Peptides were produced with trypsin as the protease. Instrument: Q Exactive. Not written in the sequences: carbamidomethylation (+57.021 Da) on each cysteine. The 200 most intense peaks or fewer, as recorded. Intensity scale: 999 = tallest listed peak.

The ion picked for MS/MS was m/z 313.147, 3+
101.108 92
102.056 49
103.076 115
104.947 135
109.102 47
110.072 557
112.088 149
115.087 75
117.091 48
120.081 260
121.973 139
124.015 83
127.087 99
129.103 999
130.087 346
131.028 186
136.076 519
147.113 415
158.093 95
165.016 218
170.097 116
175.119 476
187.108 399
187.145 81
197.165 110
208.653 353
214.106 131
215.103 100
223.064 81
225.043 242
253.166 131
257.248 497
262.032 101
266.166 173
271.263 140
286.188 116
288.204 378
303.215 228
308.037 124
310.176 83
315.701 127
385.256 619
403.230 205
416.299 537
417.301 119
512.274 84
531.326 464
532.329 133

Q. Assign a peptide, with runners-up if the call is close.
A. DMCDLKR
Reliability: high, 95%

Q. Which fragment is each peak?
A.
101.108 → immonium K
112.088 → immonium R-17
158.093 → y1-17
175.119 → y1
208.653 → y3^2+
266.166 → y4^2+
286.188 → y2-17
303.215 → y2
416.299 → y3
417.301 → y3 13C
531.326 → y4
532.329 → y4 13C

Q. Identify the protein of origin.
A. Adhesion G-protein coupled receptor G1 (ADGRG1, A0A9L0T9I1), residues 172 to 178.